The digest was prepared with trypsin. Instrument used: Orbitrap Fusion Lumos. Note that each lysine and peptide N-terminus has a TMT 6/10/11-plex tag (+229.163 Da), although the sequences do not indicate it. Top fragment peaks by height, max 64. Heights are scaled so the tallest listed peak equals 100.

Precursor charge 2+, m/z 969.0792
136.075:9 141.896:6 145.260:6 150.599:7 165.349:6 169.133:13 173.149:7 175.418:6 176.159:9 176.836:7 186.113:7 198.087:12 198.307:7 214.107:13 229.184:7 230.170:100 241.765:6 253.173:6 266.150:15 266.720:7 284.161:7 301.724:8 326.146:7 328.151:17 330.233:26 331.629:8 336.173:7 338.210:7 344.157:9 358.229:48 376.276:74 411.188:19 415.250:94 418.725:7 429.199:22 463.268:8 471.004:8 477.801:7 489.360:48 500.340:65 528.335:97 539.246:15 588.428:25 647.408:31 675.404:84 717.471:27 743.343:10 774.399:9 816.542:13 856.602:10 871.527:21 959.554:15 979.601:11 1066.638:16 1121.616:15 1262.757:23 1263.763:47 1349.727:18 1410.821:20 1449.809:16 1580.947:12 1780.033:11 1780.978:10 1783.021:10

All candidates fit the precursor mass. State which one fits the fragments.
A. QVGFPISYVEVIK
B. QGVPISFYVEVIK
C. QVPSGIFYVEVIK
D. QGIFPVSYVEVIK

(D)

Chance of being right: 0.99
Fragment annotation: cleaved tag at 230.170; b3 at 528.335; b2 at 415.250; b4 at 675.404; y1 at 376.276; a3 at 500.340; b1 at 358.229; y2 at 489.360; a4 at 647.408; y4 at 717.471; a1 at 330.233; y3 at 588.428; y9 at 1262.757; b6 at 871.527; b10 at 1349.727; y7 at 1066.638; internal PVS-H2O at 266.150; b8 at 1121.616; y5 at 816.542; y6 at 979.601; Y immonium at 136.075; internal PVS at 284.161